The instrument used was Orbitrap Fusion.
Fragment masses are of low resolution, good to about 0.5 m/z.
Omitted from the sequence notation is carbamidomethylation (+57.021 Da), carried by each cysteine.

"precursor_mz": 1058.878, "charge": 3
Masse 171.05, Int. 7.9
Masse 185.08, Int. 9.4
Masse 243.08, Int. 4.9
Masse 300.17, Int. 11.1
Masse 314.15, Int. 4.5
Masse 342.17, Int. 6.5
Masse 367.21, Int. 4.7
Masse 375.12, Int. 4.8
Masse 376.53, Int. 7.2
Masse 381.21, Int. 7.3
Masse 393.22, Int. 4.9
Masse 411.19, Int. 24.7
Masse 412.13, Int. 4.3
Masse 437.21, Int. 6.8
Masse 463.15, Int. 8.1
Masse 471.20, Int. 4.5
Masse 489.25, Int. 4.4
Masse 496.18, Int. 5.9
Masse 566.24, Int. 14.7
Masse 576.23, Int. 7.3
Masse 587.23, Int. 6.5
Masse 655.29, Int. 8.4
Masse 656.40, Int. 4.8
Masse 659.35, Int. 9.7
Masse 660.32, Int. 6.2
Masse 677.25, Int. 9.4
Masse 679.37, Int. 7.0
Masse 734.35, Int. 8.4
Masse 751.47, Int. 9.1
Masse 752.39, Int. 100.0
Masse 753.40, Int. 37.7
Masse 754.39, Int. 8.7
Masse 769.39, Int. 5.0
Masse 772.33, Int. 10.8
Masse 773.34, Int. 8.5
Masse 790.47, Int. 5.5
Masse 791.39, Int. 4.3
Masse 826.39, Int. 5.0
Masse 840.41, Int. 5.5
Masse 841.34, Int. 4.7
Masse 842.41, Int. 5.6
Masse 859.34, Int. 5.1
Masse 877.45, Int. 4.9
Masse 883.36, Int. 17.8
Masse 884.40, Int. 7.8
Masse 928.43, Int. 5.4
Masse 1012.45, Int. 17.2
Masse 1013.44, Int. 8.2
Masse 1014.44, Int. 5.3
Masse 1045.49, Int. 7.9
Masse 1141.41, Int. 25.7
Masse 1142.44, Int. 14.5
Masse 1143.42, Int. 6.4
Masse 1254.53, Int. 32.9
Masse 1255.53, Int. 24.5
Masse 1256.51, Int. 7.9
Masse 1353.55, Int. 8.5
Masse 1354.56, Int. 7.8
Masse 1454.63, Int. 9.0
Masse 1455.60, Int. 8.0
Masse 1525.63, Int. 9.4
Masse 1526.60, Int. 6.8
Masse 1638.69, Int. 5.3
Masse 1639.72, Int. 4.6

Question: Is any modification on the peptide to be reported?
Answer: Yes. The peptide carries the following: a heavy SILAC label on R29.

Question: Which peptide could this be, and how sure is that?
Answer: AVEYLTLSSVASTDVLATVLEEMPPFPER[+10.0083]
Est. probability: 0.99
Not ruled out: none found

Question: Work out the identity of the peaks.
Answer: 171.05 [b2], 185.08 [y1], 300.17 [b3], 314.15 [y2], 393.22 [y3-H2O], 411.19 [y3], 412.13 [y3 isotope], 463.15 [b4], 576.23 [b5], 655.29 [y5], 659.35 [b6-H2O], 677.25 [b6], 734.35 [y6-H2O], 752.39 [y6], 753.40 [y6 isotope], 772.33 [b7-H2O], 790.47 [b7], 859.34 [b8-H2O], 877.45 [b8], 883.36 [y7], 884.40 [y7 isotope], 1012.45 [y8], 1013.44 [y8 isotope], 1045.49 [b10-H2O], 1141.41 [y9], 1142.44 [y9 isotope], 1254.53 [y10], 1255.53 [y10 isotope], 1353.55 [y11], 1354.56 [y11 isotope], 1454.63 [y12], 1455.60 [y12 isotope], 1525.63 [y13], 1526.60 [y13 isotope], 1638.69 [y14], 1639.72 [y14 isotope]

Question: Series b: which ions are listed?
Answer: b2, b3, b4, b5, b6, b7 and b8.

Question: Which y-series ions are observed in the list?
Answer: y1, y2, y3, y5, y6, y7, y8, y9, y10, y11, y12, y13 and y14.